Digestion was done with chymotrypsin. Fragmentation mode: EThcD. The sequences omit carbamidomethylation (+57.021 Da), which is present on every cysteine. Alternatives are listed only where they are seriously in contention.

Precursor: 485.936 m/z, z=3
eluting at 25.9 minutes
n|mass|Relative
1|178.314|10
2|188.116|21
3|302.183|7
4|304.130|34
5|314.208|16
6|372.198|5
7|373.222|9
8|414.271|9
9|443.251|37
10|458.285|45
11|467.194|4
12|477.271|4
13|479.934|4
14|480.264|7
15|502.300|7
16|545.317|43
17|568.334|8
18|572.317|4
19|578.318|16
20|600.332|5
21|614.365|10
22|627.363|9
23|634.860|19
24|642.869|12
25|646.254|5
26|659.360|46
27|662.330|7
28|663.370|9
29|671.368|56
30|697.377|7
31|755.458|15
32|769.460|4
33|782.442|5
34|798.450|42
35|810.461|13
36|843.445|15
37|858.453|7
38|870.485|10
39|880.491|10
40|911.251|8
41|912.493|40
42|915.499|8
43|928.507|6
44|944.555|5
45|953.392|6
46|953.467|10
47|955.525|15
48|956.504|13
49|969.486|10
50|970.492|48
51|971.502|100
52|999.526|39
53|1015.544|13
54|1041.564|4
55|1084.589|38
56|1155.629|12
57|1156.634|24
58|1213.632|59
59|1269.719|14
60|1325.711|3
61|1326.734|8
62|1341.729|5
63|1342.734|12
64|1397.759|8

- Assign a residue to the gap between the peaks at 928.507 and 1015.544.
  Subtraction gives 87.037, which matches the residue mass of serine (S) (87.032).

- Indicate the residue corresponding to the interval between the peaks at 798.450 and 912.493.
  The interval measures 114.043 and matches asparagine (N), residue mass 114.043.

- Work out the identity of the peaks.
  c9 at 971.50, c11 at 1213.63, c9-H at 970.49, c6 at 659.36, c4 at 458.29, c5 at 545.32, z7 at 798.45, z8 at 912.49, z9 at 999.53, c10 at 1084.59, z10+H at 1156.63, z11++ at 634.86, z10++ at 578.32, c8 at 843.45, z11+H at 1269.72, y9 at 1015.54, y11++ at 642.87, z10 at 1155.63, z5 at 614.37, z3 at 373.22, z12++ at 663.37, z12+H at 1326.73, c3 at 302.18, precursor-NH3+++ at 480.26, y8 at 928.51, precursor-H2O+++ at 479.93

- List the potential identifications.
  NGIRSNSPQLEKL, almost certain

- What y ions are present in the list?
  y8, y9 and y11.

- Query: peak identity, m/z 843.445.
  The ion c8 accounts for m/z 843.445: the first 8 residues (NGIRSNSP), charge 1+.

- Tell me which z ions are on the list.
  z3, z5, z7, z8, z9, z10, z11 and z12.

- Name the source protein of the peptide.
  Cubilin (CUBN, O60494), residues 2514 to 2526.